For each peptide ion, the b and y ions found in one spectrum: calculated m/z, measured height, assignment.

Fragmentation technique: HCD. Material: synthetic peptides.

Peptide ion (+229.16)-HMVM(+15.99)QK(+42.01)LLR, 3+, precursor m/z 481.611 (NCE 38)
BEGIN PEAKS
1. 175.119,350 "y1"
2. 184.118,70 "b1^2"
3. 249.638,80 "b2^2"
4. 288.203,160 "y2"
5. 299.173,100 "b3^2"
6. 367.229,999 "b1"
7. 372.690,20 "b4^2"
8. 401.287,280 "y3"
9. 498.270,490 "b2"
10. 571.393,190 "y4"
11. 597.338,140 "b3"
12. 699.451,170 "y5"
13. 846.487,20 "y6"
END PEAKS

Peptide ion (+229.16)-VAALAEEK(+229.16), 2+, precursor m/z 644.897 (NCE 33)
BEGIN PEAKS
1. 329.239,719 "b1"
2. 376.276,789 "y1"
3. 400.276,539 "b2"
4. 471.313,669 "b3"
5. 505.318,450 "y2"
6. 584.397,480 "b4"
7. 634.361,340 "y3"
8. 655.434,120 "b5"
9. 705.398,619 "y4"
10. 784.477,380 "b6"
11. 818.482,430 "y5"
12. 889.519,500 "y6"
13. 913.519,290 "b7"
14. 960.556,999 "y7"
END PEAKS

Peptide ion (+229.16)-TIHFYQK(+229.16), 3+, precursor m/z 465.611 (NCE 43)
BEGIN PEAKS
1. 291.184,190 "b3^2"
2. 331.218,609 "b1"
3. 364.718,20 "b4^2"
4. 376.276,390 "y1"
5. 444.302,999 "b2"
6. 504.334,250 "y2"
7. 581.361,270 "b3"
8. 667.398,140 "y3"
9. 728.429,20 "b4"
10. 814.466,30 "y4"
END PEAKS

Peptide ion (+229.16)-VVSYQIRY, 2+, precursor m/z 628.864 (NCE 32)
BEGIN PEAKS
1. 182.081,60 "y1"
2. 329.239,480 "b1"
3. 338.182,70 "y2"
4. 428.307,240 "b2"
5. 451.266,70 "y3"
6. 515.339,330 "b3"
7. 538.327,599 "b7^2"
8. 579.325,60 "y4"
9. 678.402,420 "b4"
10. 742.388,90 "y5"
11. 806.461,889 "b5"
12. 829.420,360 "y6"
13. 919.545,290 "b6"
14. 928.489,999 "y7"
END PEAKS

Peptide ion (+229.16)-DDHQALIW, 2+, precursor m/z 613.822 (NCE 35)
BEGIN PEAKS
1. 205.097,60 "y1"
2. 318.181,40 "y2"
3. 345.197,10 "b1"
4. 363.174,729 "b4^2"
5. 398.693,999 "b5^2"
6. 455.235,130 "b6^2"
7. 460.224,30 "b2"
8. 597.283,50 "b3"
9. 725.342,20 "b4"
10. 796.379,30 "b5"
11. 909.463,20 "b6"
END PEAKS

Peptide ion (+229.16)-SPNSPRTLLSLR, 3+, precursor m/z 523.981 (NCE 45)
BEGIN PEAKS
1. 175.119,999 "y1"
2. 288.203,90 "y2"
3. 301.205,10 "y5^2"
4. 317.202,749 "b1"
5. 375.235,180 "y3"
6. 414.255,20 "b2"
7. 434.746,100 "b6^2"
8. 478.306,60 "y8^2"
9. 485.269,90 "b7^2"
10. 488.319,260 "y4"
11. 528.298,490 "b3"
12. 541.811,170 "b8^2"
13. 578.844,30 "y10^2"
14. 598.353,90 "b9^2"
15. 601.403,220 "y5"
16. 615.330,270 "b4"
17. 627.370,140 "y11^2"
18. 641.869,70 "b10^2"
19. 698.411,40 "b11^2"
20. 702.451,330 "y6"
21. 712.383,30 "b5"
22. 1082.616,30 "b8"
END PEAKS

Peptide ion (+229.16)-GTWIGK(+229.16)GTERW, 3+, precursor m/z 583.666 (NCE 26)
BEGIN PEAKS
1. 205.097,143 "y1"
2. 361.198,357 "y2"
3. 531.798,143 "y7^2"
4. 551.345,428 "b6^2"
5. 574.319,571 "b3"
6. 579.855,143 "b7^2"
7. 588.340,143 "y8^2"
8. 630.379,214 "b8^2"
9. 681.380,214 "y9^2"
10. 687.403,71 "b4"
11. 694.901,999 "b9^2"
12. 731.904,71 "y10^2"
END PEAKS

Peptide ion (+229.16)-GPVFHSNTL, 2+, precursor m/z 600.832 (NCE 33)
BEGIN PEAKS
1. 132.102,10 "y1"
2. 233.150,110 "y2"
3. 287.192,50 "b1"
4. 347.193,20 "y3"
5. 384.224,639 "b5^2"
6. 427.740,649 "b6^2"
7. 434.225,20 "y4"
8. 483.313,310 "b3"
9. 484.761,629 "b7^2"
10. 535.285,470 "b8^2"
11. 571.283,100 "y5"
12. 630.381,999 "b4"
13. 718.352,40 "y6"
14. 767.440,360 "b5"
15. 854.472,90 "b6"
16. 968.515,20 "b7"
END PEAKS

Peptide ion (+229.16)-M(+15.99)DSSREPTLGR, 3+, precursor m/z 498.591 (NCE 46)
BEGIN PEAKS
1. 175.119,559 "y1"
2. 232.140,210 "y2"
3. 272.166,80 "y5^2"
4. 345.224,190 "y3"
5. 414.738,120 "y7^2"
6. 446.272,270 "y4"
7. 458.254,110 "y8^2"
8. 492.233,40 "b2"
9. 501.770,350 "y9^2"
10. 543.325,999 "y5"
11. 559.283,150 "y10^2"
12. 666.297,20 "b4"
13. 672.367,210 "y6"
END PEAKS

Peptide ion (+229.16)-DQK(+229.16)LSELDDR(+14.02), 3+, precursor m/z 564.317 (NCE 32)
BEGIN PEAKS
1. 189.135,270 "y1"
2. 304.162,699 "y2"
3. 345.197,90 "b1"
4. 415.760,40 "b3^2"
5. 472.302,60 "b4^2"
6. 515.818,30 "b5^2"
7. 532.273,20 "y4"
8. 580.340,110 "b6^2"
9. 609.848,30 "y8^2"
10. 636.882,50 "b7^2"
11. 673.878,110 "y9^2"
12. 694.395,999 "b8^2"
13. 748.347,30 "y6"
14. 751.909,290 "b9^2"
15. 861.431,10 "y7"
END PEAKS

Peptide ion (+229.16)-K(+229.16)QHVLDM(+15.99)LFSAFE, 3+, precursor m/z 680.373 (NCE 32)
BEGIN PEAKS
1. 148.060,220 "y1"
2. 295.129,669 "y2"
3. 366.166,20 "y3"
4. 426.776,100 "b3^2"
5. 453.198,30 "y4"
6. 476.311,140 "b4^2"
7. 532.853,160 "b5^2"
8. 590.366,559 "b6^2"
9. 663.884,999 "b7^2"
10. 715.487,20 "b2"
11. 720.426,969 "b8^2"
12. 793.960,360 "b9^2"
13. 837.476,290 "b10^2"
14. 872.995,180 "b11^2"
15. 951.614,20 "b4"
END PEAKS